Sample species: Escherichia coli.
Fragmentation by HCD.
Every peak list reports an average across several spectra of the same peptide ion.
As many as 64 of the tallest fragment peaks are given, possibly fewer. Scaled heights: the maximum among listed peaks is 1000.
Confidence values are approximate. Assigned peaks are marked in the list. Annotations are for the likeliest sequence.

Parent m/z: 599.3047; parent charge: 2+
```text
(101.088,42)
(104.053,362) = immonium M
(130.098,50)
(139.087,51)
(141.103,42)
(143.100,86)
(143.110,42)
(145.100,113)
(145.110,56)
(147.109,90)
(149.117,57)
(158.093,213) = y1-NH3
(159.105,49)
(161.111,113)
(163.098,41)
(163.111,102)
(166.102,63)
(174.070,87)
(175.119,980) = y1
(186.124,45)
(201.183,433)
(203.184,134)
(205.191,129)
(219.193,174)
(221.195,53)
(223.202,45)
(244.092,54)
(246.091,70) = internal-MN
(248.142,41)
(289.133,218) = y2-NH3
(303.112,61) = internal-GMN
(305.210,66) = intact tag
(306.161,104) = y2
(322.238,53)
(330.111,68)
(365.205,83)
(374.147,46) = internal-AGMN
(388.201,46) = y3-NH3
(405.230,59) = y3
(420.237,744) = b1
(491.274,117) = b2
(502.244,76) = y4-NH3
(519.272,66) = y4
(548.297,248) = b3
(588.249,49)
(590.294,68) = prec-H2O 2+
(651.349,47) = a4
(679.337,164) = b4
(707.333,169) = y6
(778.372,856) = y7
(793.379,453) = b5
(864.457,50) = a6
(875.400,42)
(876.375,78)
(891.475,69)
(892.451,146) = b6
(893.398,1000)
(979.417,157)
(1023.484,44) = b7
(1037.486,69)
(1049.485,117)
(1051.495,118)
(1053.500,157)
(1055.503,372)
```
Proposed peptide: [iTRAQ8plex]-DAGMNVMR (almost certain)
Mods: an iTRAQ 8-plex tag on the N-terminus
Intensity explained: 54%
Source protein: Pyruvate kinase I (pykF, P0AD61)
Protein positions: 25-32
Species: Escherichia coli